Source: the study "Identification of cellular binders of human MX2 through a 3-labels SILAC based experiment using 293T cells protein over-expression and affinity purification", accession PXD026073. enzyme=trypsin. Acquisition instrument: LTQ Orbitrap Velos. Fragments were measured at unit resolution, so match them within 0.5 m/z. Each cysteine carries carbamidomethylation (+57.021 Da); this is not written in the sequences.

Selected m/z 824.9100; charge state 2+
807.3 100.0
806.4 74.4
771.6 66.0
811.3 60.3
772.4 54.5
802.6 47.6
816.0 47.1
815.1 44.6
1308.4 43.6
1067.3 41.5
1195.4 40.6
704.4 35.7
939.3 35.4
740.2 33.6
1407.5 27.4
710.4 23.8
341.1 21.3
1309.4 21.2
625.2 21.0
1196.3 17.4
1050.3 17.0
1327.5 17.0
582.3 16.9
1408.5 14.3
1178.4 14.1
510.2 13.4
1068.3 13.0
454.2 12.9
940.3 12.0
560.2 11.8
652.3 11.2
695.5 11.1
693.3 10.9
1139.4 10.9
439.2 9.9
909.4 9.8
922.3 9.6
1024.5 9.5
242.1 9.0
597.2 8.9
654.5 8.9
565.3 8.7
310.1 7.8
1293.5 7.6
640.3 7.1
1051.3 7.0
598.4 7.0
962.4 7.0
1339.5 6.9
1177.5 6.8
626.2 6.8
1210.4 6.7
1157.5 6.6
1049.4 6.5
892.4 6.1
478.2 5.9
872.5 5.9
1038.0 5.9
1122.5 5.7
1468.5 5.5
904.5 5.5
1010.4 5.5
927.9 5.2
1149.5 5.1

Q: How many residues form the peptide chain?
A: Residue count: 14.

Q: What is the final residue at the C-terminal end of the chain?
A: R (arginine).

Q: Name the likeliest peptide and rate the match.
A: IQVLQQQADDAEER(+6)
Est. probability: 0.90

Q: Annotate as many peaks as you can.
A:
| m/z | ion |
|---|---|
| 310.1 | y2 |
| 439.2 | y3 |
| 510.2 | y4 |
| 625.2 | y5 |
| 740.2 | y6 |
| 811.3 | y7 |
| 939.3 | y8 |
| 1067.3 | y9 |
| 1195.4 | y10 |
| 1308.4 | y11 |
| 1407.5 | y12 |
| 704.4 | y12^2 |
| 242.1 | b2 |
| 341.1 | b3 |
| 454.2 | b4 |
| 582.3 | b5 |
| 710.4 | b6 |
| 909.4 | b8 |
| 1024.5 | b9 |
| 1139.4 | b10 |
| 1210.4 | b11 |
| 1339.5 | b12 |
| 1468.5 | b13 |
| 922.3 | y8-NH3 |
| 1049.4 | y9-H2O |
| 1050.3 | y9-NH3 |
| 1177.5 | y10-H2O |
| 1178.4 | y10-NH3 |
| 565.3 | b5-NH3 |
| 693.3 | b6-NH3 |
| 892.4 | b8-NH3 |
| 1122.5 | b10-NH3 |
| 816.0 | parent-H2O^2 |
| 626.2 | y5 iso1 |
| 940.3 | y8 iso1 |
| 1051.3 | y9-NH3 iso1 |
| 1068.3 | y9 iso1 |
| 1196.3 | y10 iso1 |
| 1309.4 | y11 iso1 |
| 1408.5 | y12 iso1 |

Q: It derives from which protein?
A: Isoform 2 of Tropomyosin alpha-3 chain (TPM3, P06753-2), residues 14 to 27 (not unique: other genes encoding it, 1).